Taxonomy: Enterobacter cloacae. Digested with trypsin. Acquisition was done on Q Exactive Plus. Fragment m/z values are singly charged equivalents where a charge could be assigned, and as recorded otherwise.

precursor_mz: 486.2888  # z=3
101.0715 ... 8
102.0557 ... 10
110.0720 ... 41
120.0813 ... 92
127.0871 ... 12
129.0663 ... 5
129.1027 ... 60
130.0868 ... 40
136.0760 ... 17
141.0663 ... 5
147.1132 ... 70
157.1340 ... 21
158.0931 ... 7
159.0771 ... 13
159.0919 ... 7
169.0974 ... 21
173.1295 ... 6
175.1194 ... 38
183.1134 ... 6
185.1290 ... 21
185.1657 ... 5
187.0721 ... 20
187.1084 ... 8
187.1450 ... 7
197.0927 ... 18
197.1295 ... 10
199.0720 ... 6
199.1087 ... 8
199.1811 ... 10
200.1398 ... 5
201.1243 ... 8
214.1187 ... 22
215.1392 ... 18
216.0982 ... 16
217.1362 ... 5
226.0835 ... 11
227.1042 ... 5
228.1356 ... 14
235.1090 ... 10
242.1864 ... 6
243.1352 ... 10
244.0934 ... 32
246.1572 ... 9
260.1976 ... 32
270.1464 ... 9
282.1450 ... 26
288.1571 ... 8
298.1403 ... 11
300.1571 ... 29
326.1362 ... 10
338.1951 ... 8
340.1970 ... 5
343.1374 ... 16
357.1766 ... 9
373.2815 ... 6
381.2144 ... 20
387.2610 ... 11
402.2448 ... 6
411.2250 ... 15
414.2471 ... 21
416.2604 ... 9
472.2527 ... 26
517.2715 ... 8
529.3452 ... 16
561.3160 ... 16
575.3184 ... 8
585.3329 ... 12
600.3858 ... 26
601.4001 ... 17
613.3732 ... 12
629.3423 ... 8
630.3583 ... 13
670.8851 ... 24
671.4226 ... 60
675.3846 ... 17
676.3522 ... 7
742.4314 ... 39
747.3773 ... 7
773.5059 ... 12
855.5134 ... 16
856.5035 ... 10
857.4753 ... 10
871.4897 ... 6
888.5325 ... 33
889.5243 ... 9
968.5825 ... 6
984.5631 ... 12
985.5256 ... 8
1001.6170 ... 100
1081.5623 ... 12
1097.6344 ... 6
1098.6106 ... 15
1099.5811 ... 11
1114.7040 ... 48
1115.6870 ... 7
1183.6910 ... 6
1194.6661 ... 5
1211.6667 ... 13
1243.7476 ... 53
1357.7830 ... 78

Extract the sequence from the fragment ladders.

With m/z 486.2888 and charge 3+, the precursor has a neutral mass of 1455.845 Da.

Start at 19.018 (water plus a proton) and follow the y series from the C-terminus:
y1 147.1132: +128.0954 = K
y2 260.1976: +113.0844 = L/I
y3 373.2815: +113.0839 = L/I
y ion 773.5059: +400.2244 = an unassigned stretch
y ion 888.5325: +115.0266 = D
y ion 1001.6170: +113.0845 = L/I
y ion 1114.7040: +113.0870 = L/I
y ion 1243.7476: +129.0436 = E
y ion 1357.7830: +114.0354 = N
MH+ exceeds the last y ion by 99.07, corresponding to V

Combined: VNELLD(400.2244 Da)LLK. These steps give only the mass of each gap. L stands for leucine or isoleucine, which have the same mass.

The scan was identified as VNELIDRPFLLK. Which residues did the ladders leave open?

400.2244 Da is RPF, whose residues add up to 400.222.
Peptide mass: 1455.845 Da (calculated).

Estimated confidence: 99%
Explained peaks: 102.0557 imm E; 120.0813 imm F; 129.1027 y1-H2O; 130.0868 y1-NH3; 147.1132 y1; 187.1450 y3++; 197.0927 b2-NH3; 214.1187 b2; 242.1864 y2-H2O; 260.1976 y2; 326.1362 b3-NH3; 357.1766 int. NEL; 373.2815 y3; 387.2610 y6++; 613.3732 y10-H2O++; 670.8851 y11-NH3++; 773.5059 y6; 888.5325 y7; 1001.6170 y8; 1114.7040 y9; 1243.7476 y10; 1357.7830 y11